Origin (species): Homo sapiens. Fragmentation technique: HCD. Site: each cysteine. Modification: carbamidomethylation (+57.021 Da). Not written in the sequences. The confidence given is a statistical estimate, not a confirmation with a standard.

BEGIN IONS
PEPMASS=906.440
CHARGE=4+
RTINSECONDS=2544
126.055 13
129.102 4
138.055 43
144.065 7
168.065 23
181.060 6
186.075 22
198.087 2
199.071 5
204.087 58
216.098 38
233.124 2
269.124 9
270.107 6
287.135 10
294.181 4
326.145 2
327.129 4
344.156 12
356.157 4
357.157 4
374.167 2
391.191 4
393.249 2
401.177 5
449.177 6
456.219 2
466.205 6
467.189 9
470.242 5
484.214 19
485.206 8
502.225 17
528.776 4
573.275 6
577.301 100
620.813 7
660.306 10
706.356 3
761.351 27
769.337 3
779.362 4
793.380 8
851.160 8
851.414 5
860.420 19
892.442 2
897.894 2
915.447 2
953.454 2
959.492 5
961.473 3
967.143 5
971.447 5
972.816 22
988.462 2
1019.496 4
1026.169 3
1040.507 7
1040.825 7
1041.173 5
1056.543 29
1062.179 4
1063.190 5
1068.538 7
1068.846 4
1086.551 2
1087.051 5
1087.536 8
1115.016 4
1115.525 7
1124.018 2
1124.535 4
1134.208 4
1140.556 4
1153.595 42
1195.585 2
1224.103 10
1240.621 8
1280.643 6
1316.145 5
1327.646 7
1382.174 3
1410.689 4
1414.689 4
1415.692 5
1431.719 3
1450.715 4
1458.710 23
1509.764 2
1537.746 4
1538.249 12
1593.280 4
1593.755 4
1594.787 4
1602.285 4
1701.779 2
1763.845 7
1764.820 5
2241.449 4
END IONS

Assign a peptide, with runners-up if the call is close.
[Acetyl]-YSQQGTPGMALGSMGSVVKSEASSSPPVVTSSSHSR
Conf.: 90%

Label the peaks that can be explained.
{"y5": 573.275, "y5²⁺": 287.135, "y6": 660.306, "y7": 761.351, "y8": 860.420, "y9": 959.492, "y10": 1056.543, "y10²⁺": 528.776, "y11": 1153.595, "y11²⁺": 577.301, "y12": 1240.621, "y12²⁺": 620.813, "y13": 1327.646, "y14": 1414.689, "y17": 1701.779, "y17²⁺": 851.414, "y18²⁺": 915.447, "y22²⁺": 1086.551, "y24²⁺": 1195.585, "y25²⁺": 1224.103, "y26²⁺": 1280.643, "y27²⁺": 1316.145, "y30²⁺": 1458.710, "y30³⁺": 972.816, "y32²⁺": 1537.746, "b19²⁺": 961.473, "b28²⁺": 1382.174, "y33-NH3²⁺": 1593.280, "internal SQ-H2O": 198.087, "internal SQ": 216.098, "internal PPV": 294.181, "internal SQQ-H2O": 326.145, "internal SQQ": 344.156, "internal PGMA": 357.157, "internal PPVV": 393.249, "internal SQQG": 401.177, "internal PGMAL": 470.242, "y22²⁺ 13C": 1087.051, "y14 13C": 1415.692, "y32²⁺ 13C": 1538.249}

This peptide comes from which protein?
Transcription factor SOX-2 (SOX2, P48431), residues 227 to 262.